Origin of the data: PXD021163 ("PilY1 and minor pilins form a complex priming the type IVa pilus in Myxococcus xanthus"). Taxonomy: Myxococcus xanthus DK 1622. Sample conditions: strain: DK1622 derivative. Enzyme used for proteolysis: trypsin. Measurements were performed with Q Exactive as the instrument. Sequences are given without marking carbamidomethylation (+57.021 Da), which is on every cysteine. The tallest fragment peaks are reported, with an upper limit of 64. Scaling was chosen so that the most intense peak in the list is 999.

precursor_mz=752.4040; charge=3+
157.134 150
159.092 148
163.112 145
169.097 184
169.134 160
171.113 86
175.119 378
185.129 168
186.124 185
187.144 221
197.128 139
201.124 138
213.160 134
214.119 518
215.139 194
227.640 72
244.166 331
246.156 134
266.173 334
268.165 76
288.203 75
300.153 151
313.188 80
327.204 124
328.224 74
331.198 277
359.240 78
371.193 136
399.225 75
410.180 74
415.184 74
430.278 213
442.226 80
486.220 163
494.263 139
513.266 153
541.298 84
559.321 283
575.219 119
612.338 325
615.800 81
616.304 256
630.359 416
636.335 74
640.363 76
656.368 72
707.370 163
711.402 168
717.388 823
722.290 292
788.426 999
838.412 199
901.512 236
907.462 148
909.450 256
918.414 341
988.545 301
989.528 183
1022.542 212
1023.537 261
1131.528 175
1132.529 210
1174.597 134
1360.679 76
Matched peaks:
  175.119 y1+ +R
  288.203 y2+ +L
  359.240 y3+ +A
  430.278 y4+ +A
  559.321 y5+ +E
  630.359 y6+ +A
  717.388 y7+ +S
  788.426 y8+ +A
  901.512 y9+ +L
  988.545 y10+ +S
  1174.597 y12+ +DA
  1360.679 y14+ +DA
  214.119 b3+ +AAA
  327.204 b4+ +L
  442.226 b5+ +D
  513.266 b6+ +A
  612.338 b7+ +V
  711.402 b8+ +V
  186.124 a3+
  157.134 internal AL-CO
  171.113 internal AV
  185.129 internal AL
  201.124 internal SL
  300.153 internal ALD
  371.193 internal AALD
  399.225 internal LDAV
  415.184 internal LDAD
Putative peptide: AAALDAVVALDADASLASAEAALR
Match probability: 99%
Theoretical neutral mass: 2254.1805 Da; Explained intensity: 51%; Protein's organism: Myxococcus xanthus; Measured neutral mass: 2254.190 Da; Order taken from the database: A9-L10, D11-A12, D13-A14
Another precursor seems to contribute: MRGDDFPVVNVLAMAAAYSPK [z=3] - y2+ 244.166, y3+ 331.198, y4+ 494.263, y6+ 636.335, y7+ 707.370, b6+ 722.290, y8+ 838.412, y9+ 909.450, b8+ 918.414, b10+ 1131.528